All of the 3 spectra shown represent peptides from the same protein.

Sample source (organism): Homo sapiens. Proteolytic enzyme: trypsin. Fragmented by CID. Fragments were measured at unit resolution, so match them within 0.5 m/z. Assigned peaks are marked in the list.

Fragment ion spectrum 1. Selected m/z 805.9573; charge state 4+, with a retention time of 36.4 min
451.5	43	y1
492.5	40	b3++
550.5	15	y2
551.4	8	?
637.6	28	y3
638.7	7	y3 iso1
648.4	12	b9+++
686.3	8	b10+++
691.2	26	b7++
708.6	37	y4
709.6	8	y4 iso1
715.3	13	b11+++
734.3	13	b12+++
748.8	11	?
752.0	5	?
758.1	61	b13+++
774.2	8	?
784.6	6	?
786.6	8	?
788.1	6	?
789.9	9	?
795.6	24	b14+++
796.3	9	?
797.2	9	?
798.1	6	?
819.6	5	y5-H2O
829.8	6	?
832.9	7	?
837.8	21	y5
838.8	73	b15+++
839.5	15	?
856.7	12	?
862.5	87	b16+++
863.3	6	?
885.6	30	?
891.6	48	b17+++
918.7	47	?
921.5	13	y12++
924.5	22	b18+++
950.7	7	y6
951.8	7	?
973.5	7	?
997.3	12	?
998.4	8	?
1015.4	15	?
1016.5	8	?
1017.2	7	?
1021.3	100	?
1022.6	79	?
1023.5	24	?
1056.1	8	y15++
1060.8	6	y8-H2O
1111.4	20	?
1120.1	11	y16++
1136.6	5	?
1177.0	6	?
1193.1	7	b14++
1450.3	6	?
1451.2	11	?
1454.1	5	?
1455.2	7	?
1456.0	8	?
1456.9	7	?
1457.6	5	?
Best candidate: [TMTpro]-MK[TMTpro]DQGPDK[TMTpro]ENSGAIEASVK[TMTpro] [almost certain]

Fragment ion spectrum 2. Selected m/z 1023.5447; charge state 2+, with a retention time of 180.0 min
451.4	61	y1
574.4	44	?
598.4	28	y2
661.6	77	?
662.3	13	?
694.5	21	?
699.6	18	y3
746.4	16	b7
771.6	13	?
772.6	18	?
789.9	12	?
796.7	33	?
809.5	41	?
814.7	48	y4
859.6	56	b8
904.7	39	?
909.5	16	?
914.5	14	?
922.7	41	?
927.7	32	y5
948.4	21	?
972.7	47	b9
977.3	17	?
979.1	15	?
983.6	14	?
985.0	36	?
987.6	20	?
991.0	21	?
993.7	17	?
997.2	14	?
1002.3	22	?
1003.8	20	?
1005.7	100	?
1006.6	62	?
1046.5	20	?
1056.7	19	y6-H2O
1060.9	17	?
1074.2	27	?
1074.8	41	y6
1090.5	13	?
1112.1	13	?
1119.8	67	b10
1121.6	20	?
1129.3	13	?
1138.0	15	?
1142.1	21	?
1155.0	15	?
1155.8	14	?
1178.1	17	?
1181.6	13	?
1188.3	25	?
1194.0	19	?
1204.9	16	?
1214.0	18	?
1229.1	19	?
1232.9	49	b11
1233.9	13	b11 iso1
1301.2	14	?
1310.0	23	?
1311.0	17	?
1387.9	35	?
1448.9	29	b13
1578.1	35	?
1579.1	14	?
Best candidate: [Acetyl]-AVDSAMELLFLDTFK[TMTpro] [almost certain]

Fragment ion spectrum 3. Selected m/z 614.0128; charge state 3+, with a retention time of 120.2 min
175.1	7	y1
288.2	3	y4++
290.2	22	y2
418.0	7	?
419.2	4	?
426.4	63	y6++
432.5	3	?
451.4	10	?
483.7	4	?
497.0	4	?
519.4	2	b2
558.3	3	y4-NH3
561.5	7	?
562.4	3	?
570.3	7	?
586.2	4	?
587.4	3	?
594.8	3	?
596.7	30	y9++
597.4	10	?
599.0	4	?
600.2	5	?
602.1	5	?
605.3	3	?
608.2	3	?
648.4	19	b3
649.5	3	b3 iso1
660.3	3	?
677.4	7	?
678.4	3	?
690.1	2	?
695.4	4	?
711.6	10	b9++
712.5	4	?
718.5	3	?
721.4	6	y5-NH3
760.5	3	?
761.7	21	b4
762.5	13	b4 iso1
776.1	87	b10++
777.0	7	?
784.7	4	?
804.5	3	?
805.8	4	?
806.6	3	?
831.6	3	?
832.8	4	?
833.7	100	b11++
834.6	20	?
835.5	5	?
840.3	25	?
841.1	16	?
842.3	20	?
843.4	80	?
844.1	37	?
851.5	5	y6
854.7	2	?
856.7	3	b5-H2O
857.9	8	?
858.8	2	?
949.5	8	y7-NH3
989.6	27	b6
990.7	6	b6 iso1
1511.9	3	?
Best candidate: [TMTpro]-LTELLDLYREDR [almost certain]

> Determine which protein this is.
Protein virilizer homolog (VIRMA, Q69YN4).